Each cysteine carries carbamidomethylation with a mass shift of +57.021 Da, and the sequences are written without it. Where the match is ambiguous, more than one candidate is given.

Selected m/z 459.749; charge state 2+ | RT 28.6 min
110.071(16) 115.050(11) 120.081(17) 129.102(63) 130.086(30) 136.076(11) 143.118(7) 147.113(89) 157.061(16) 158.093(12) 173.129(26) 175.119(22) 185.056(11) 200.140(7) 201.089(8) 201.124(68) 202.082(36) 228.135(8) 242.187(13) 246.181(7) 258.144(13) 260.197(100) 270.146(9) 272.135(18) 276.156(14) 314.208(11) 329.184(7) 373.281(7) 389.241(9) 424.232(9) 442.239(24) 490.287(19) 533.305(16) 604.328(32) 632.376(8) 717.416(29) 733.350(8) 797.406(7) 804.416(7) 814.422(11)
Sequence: SNLNTLEK, 0.99
Elemental formula: C38H67N11O15; Calculated monoisotopic mass: 917.4818 Da; Intensity explained: 42%; Backbone bonds with an ion: 6 of 7; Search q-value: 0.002; From protein: Uncharacterized protein LOC767682 (sb:cb283, Q08CQ0); Protein positions: 213-220; Cleavage: one end was not made by the enzyme; Order taken from the database: S1-N2
Matched peaks:
y1	147.113
y2	276.156
y3	389.241
y4	490.287
y5	604.328
y6	717.416
b2	202.082
y1-H2O	129.102
y1-NH3	130.086
y2-H2O	258.144
b2-NH3	185.056
internal LNT	329.184

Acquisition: The sample analysed here came from Danio rerio. Recorded for this sample: material: gut; genotype: wild type. The protease used was trypsin. MS instrument: Orbitrap Exploris 480 | fragmentation: HCD.